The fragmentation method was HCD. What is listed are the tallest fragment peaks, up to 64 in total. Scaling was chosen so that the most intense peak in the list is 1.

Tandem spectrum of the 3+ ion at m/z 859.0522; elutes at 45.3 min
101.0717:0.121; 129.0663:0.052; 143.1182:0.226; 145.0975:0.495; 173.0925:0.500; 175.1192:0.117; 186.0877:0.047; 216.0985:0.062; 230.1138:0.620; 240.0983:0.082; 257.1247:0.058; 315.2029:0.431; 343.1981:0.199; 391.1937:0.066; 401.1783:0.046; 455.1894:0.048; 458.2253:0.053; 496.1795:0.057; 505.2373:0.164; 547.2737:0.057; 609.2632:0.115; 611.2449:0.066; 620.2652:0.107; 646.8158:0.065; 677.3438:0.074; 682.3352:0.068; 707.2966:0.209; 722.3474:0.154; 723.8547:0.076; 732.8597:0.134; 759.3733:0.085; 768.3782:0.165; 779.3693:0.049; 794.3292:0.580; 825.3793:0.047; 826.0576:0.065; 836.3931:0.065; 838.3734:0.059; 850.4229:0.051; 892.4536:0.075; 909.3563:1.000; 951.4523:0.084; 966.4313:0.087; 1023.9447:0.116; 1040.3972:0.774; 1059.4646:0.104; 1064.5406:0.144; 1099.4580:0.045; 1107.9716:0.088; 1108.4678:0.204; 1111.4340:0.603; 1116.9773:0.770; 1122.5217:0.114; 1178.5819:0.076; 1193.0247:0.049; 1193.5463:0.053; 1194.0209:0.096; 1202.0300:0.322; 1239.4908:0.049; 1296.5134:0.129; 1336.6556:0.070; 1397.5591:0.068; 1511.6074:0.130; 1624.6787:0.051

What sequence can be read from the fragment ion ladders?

The neutral mass calculated from the precursor m/z 859.0522 and charge 3+ is 2574.135 Da.

y ladder (C-terminus first), start = water + proton (19.018):
y1 175.1192: +156.1014 = R
y3 391.1937: +216.0745 = a gap consistent with D + T, or E + S
y4 505.2373: +114.0436 = N
y5 620.2652: +115.0279 = D
y6 707.2966: +87.0314 = S
y7 794.3292: +87.0326 = S
y8 909.3563: +115.0271 = D
y9 1040.3972: +131.0409 = M
y10 1111.4340: +71.0368 = A
y11 1239.4908: +128.0568 = Q
y12 1296.5134: +57.0226 = G
y13 1397.5591: +101.0457 = T
y14 1511.6074: +114.0483 = N
y15 1624.6787: +113.0713 = L/I
Remainder from the last y ion to MH+: 950.46 = a gap that this step does not resolve

b fragments, read from the N-terminus, starting with one proton (1.007):
b2 173.0925: +172.0852 = a gap consistent with A + T
b3 230.1138: +57.0213 = G
b4 343.1981: +113.0843 = L/I
b5 458.2253: +115.0272 = possibly D
b? 838.3734: +380.1481 = a gap that this step does not resolve
b? 951.4523: +113.0789 = L/I
b? 1064.5406: +113.0883 = L/I
b? 1178.5819: +114.0413 = N
b? 1336.6556: +158.0737 = a gap consistent with A + S, or G + T

Sequence with mass gaps: {172.0852}GL{115.0272}{380.1481}LLNTGQAMDSSDN{216.0745}R. L is written for L/I.

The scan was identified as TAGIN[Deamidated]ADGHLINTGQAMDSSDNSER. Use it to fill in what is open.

TA weighs 172.085, for the gap of 172.0852.
N[Deamidated] weighs 115.027, for the gap of 115.0272.
ADGH weighs 380.144, for the gap of 380.1481.
SE weighs 216.075, for the gap of 216.0745.
The whole peptide comes to 2574.125 Da, against 2574.135 measured.

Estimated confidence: near certain, 99%
Ion assignments: Imm-Q = 101.0717, internal AG = 129.0663, a2+ = 145.0975, b2+ = 173.0925, y1+ = 175.1192, internal GQ = 186.0877, internal NT = 216.0985, b3+ = 230.1138, internal GQA = 257.1247, a4+ = 315.2029, b4+ = 343.1981, y3+ = 391.1937, internal NTGQ = 401.1783, b5+ = 458.2253, y4+ = 505.2373, y11-H2O++ = 611.2449, y5+ = 620.2652, y6+ = 707.2966, b15-H2O++ = 723.8547, b15++ = 732.8597, b16-H2O++ = 759.3733, b16++ = 768.3782, y7+ = 794.3292, b17-NH3++ = 825.3793, b9+ = 838.3734, y8+ = 909.3563, b10+ = 951.4523, y18++ = 966.4313, y19++ = 1023.9447, y9+ = 1040.3972, y20++ = 1059.4646, b11+ = 1064.5406, y21-H2O++ = 1107.9716, y21-NH3++ = 1108.4678, y10+ = 1111.4340, y21++ = 1116.9773, b12+ = 1178.5819, y23-H2O++ = 1193.0247, y23++ = 1202.0300, y11+ = 1239.4908, y12+ = 1296.5134, b14+ = 1336.6556, y13+ = 1397.5591, y14+ = 1511.6074, y15+ = 1624.6787